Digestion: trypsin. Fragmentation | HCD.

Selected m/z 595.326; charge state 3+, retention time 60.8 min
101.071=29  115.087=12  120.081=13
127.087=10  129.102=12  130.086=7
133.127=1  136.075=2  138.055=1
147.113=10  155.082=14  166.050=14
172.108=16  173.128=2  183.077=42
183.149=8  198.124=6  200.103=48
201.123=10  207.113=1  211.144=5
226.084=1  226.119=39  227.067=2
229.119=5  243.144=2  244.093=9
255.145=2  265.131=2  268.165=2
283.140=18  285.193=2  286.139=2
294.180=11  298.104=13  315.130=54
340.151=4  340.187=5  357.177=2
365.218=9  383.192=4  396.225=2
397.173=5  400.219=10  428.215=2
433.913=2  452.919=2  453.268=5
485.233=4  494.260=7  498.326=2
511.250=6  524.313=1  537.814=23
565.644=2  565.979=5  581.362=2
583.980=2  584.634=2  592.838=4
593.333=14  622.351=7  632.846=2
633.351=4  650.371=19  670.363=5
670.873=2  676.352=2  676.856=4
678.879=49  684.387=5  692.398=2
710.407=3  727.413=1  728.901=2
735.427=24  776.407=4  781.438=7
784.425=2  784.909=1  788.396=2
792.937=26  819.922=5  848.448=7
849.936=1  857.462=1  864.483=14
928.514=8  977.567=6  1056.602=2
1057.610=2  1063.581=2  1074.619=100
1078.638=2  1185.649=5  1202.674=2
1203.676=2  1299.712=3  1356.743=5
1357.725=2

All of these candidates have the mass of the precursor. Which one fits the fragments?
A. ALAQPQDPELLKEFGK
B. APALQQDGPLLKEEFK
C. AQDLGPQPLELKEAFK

C fits best. Count of matched b and y ions: 1 for A, 2 for B and 19 for C.

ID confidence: firm
Peak assignments: 101.07 imm(Q); 120.08 imm(F); 127.09 internal GP-28; 129.10 y(1)-18; 130.09 y(1)-17; 147.11 y(1); 155.08 internal GP; 172.11 a(2); 183.08 b(2)-17; 183.15 internal PL-28; 198.12 internal PQ-28; 200.10 b(2); 201.12 internal DL-28; 211.14 internal PL; 226.12 internal PQ; 229.12 internal DL; 244.09 internal QD; 268.17 internal LGP; 283.14 internal GPQ; 286.14 internal DLG; 294.18 y(2); 298.10 b(3)-17; 315.13 b(3); 340.19 internal PLE; 357.18 internal QDL; 365.22 y(3); 383.19 internal DLGP; 396.23 internal LGPQ; 400.22 a(4); 428.22 b(4); 453.27 internal PLEL; 485.23 b(5); 494.26 y(4); 537.81 y(9)(2+); 581.36 internal PLELK; 592.84 y(10)-18(2+); 593.33 y(10)-17(2+); 622.35 y(5); 650.37 y(11)(2+); 670.36 y(12)-17(2+); 678.88 y(12)(2+); 710.41 internal PLELKE; 784.43 y(14)-17(2+); 792.94 y(14)(2+); 848.45 y(15)-17(2+); 864.48 y(7); 977.57 y(8); 1056.60 y(9)-18; 1057.61 y(9)-18 iso1; 1074.62 y(9); 1185.65 y(10)-17; 1202.67 y(10); 1203.68 y(10) iso1; 1299.71 y(11); 1356.74 y(12)